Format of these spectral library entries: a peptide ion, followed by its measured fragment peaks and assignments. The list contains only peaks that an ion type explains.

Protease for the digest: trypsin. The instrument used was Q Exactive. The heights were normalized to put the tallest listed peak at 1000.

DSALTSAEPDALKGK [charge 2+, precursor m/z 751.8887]
129.1031	117 = y1-H2O,
185.0567	198 = b2-H2O,
203.0672	101 = b2,
204.1355	196 = y2,
215.1400	76 = internal LT,
256.0940	896 = b3-H2O,
274.1045	912 = b3,
332.2303	219 = y3,
359.1933	102 = a4,
387.1896	229 = b4,
397.2096	73 = internal PDAL,
445.3167	72 = y4,
470.2260	97 = b5-H2O,
488.2372	137 = b5,
516.3543	146 = y5,
525.3060	107 = internal PDALK,
558.8008	108 = y11++,
615.3464	105 = y12++,
628.2969	79 = b7-H2O,
728.4337	723 = y7,
742.8905	117 = prec-H2O++,
839.4645	112 = y8-H2O,
857.4771	224 = y8,
928.5169	349 = y9,
1015.5470	770 = y10,
1098.5864	79 = y11-H2O,
1116.5958	1000 = y11,
1229.6759	144 = y12
Match probability: 99%

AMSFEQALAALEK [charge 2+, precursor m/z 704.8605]
101.0720	344 = imm Q,
102.0559	328 = imm E,
104.0537	313 = imm M,
120.0815	982 = imm F,
129.1029	717 = y1-H2O,
130.0874	279 = y1-NH3,
147.1130	717 = y1,
175.0908	1000 = a2,
203.0861	829 = b2,
207.1142	900 = internal SF-CO,
235.1091	389 = internal SF,
258.1467	219 = y2-H2O,
272.1078	303 = b3-H2O,
276.1570	240 = y2,
290.1173	420 = b3,
389.2386	123 = y3,
460.2777	372 = y4,
531.3148	477 = y5,
644.4038	393 = y6,
715.4380	624 = y7,
826.4644	313 = y8-NH3,
843.5048	467 = y8,
972.5409	802 = y9,
1206.6416	742 = y11
Match probability: 99%

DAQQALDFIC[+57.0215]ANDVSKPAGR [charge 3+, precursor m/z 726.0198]
159.0771	392 = a2,
187.0723	386 = b2,
200.1036	136 = internal AQ,
257.1255	252 = internal QQ,
263.1036	151 = internal DF,
300.1563	182 = internal ALD,
315.1311	317 = b3,
376.1887	239 = internal LDF,
400.2320	1000 = y4,
443.1891	194 = b4,
461.1477	107 = internal C[+57.0215]AND,
497.2054	117 = b5-NH3,
507.7747	118 = y10++,
514.2258	261 = b5,
528.3277	177 = y5,
587.7872	506 = y11++,
615.3607	427 = y6,
644.3311	307 = y12++,
714.4280	279 = y7,
717.8631	398 = y13++,
775.3781	576 = y14++,
829.4582	219 = y8,
831.9221	505 = y15++,
867.4413	470 = y16++,
922.9637	266 = y17-NH3++,
931.4637	156 = y17++,
931.9662	197 = y17++ isotope,
943.4996	369 = y9,
1014.5361	414 = y10,
1157.5442	131 = y11-NH3,
1174.5653	789 = y11,
1287.6561	171 = y12
Match probability: 99%

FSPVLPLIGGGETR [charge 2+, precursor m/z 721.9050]
120.0814	350 = imm F,
169.1341	151 = internal PV-CO,
175.1201	45 = y1,
197.1292	316 = internal PV,
207.1140	48 = a2,
217.1007	58 = b2-H2O,
235.1087	130 = b2,
284.1611	70 = internal SPV,
310.2142	146 = internal PVL,
314.1496	48 = b3-H2O,
332.1609	61 = b3,
397.2467	49 = internal SPVL,
403.2356	64 = a4,
431.2321	92 = b4,
450.2517	74 = y9++,
506.7965	74 = y10++,
544.3140	53 = b5,
576.2766	133 = y6,
689.3612	80 = y7,
899.4987	1000 = y9,
1012.5838	174 = y10,
1208.7142	56 = y12
Match probability: 99%

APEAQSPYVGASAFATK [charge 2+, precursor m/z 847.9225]
129.1024	141 = y1-H2O,
141.1026	163 = a2,
147.1131	119 = y1,
169.0970	185 = b2,
227.1032	144 = internal PE,
248.1621	109 = y2,
298.1406	740 = b3,
369.1784	189 = b4,
426.2003	302 = internal PEAQ,
497.2392	136 = b5,
584.2703	133 = b6,
752.3997	419 = y8,
851.4656	120 = y9,
1111.5826	1000 = y11,
1198.6178	850 = y12,
1309.6602	107 = y13-NH3,
1326.6843	113 = y13,
1526.7657	257 = y15
Match probability: 99%

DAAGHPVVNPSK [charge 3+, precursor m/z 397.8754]
84.0816	78 = imm K-NH3,
88.0402	174 = a1,
110.0721	551 = imm H,
129.1030	310 = y1-H2O,
130.0867	65 = y1-NH3,
147.1137	103 = y1,
157.0988	63 = y3-H2O++,
159.0773	1000 = a2,
187.0723	293 = b2,
266.1261	406 = internal AGH,
331.1989	231 = y3,
370.7206	114 = y7++,
410.2444	109 = internal PVVN,
439.2505	73 = y8++,
445.2420	85 = y4,
503.2808	197 = y10++,
544.3121	102 = y5,
740.4346	699 = y7
Match probability: 99%